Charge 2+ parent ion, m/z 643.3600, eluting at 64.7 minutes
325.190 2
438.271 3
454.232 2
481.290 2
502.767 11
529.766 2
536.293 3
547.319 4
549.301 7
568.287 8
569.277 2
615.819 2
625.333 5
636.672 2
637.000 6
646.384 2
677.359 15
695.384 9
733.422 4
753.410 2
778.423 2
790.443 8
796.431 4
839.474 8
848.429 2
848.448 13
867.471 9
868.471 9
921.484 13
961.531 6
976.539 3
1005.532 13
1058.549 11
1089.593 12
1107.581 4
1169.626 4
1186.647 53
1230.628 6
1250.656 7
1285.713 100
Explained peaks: 325.19 [b3]; 438.27 [b4]; 454.23 [int. PQID]; 536.29 [y10-H2O 2+]; 547.32 [y5]; 646.38 [y6]; 733.42 [y7]; 848.45 [y8]; 961.53 [y9]; 1089.59 [y10]; 1169.63 [y11-NH3]; 1186.65 [y11]; 1285.71 [prec]
Candidate: VPQIDSVTSAIR
Estimated probability: 0.99
PTMs: none; Chemical formula: C55H96N16O19; Intensity explained: 55%; Bond coverage: 7 of 11; Neutral mass: 1284.705 Da; Stretches of unproven order: T8-R12

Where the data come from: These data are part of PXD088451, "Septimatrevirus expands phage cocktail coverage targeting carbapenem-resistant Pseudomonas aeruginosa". Proteolysis was carried out with trypsin. The experiment used timsTOF HT as its mass spectrometer.